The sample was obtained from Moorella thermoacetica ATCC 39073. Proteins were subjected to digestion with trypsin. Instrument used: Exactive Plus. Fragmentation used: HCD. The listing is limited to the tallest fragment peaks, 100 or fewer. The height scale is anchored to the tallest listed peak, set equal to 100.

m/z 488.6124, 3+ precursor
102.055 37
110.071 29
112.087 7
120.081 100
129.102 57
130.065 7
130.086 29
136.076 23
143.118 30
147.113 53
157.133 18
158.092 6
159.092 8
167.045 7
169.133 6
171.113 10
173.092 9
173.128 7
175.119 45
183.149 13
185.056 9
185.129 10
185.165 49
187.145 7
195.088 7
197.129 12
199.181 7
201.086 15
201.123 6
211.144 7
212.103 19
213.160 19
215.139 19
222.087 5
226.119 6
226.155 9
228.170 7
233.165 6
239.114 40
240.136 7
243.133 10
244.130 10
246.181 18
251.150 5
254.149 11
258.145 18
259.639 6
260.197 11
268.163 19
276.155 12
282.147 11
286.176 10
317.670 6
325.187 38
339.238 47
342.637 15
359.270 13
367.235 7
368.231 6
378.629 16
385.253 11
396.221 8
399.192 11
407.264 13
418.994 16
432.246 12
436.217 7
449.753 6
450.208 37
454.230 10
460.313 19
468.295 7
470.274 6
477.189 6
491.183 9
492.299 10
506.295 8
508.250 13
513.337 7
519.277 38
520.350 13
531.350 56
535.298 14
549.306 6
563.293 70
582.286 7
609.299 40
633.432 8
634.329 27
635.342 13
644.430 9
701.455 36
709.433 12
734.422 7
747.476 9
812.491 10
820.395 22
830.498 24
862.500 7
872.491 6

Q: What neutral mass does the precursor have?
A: The expression (m/z − 1.00728) × 3 evaluates to 1462.815 Da.

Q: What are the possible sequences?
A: THPNLAEGIATLVK (prob. 0.99)

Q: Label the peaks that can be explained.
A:
102.055  imm(E)
110.071  imm(H)
129.102  y1-H2O
130.086  y1-NH3
147.113  y1
228.170  y2-H2O
239.114  b2
246.181  y2
268.163  internal IAT-H2O
282.147  b5++
286.176  internal IAT
317.670  b6++
325.187  internal PNL
396.221  internal PNLA
450.208  b4
460.313  y4
513.337  y5-H2O
531.350  y5
535.298  a5
563.293  b5
582.286  internal PNLAEG
634.329  b6
644.430  y6
701.455  y7
812.491  y8-H2O
820.395  b8
830.498  y8
Likely co-fragmented peptide: NDNILFLK, charge 2, m/z 488.78; its peaks: y2 260.197, y3 407.264, y4 520.350, y5 633.432, y6 747.476, y7 862.500